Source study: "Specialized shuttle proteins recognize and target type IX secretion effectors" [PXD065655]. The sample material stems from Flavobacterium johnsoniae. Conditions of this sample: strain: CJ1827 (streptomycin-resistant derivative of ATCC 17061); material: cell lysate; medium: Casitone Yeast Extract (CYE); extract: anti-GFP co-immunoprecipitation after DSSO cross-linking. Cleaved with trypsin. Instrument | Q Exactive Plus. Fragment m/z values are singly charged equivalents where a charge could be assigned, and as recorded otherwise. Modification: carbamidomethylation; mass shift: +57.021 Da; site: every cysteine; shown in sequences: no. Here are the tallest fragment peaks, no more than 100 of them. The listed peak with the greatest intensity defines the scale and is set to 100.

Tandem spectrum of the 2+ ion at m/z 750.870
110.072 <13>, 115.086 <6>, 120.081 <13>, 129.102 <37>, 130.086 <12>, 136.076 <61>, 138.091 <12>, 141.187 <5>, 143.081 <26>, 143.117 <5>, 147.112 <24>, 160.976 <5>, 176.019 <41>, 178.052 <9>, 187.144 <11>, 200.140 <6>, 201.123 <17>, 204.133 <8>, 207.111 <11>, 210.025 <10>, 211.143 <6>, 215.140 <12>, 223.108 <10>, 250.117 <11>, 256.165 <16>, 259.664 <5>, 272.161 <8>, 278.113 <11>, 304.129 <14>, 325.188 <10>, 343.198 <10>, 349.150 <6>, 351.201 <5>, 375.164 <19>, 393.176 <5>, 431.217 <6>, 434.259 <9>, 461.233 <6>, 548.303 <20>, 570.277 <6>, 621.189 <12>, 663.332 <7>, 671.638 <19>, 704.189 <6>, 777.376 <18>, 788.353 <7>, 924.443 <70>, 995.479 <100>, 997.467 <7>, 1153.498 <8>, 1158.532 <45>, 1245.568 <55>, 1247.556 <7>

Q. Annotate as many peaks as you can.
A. y1 = 147.11, y4 = 434.26, y5 = 548.30, y6 = 663.33, y7 = 777.38, y8 = 924.44, y9 = 995.48, y10 = 1158.53, y11 = 1245.57, b2 = 143.08, b3 = 256.17, b4 = 343.20, y1-H2O = 129.10, y1-NH3 = 130.09, b4-H2O = 325.19, a2 = 115.09, internal LS = 201.12, internal ALS = 272.16, imm F = 120.08, imm Y = 136.08

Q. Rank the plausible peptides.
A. AALSYAFNDNTSVK
Reliability: 99%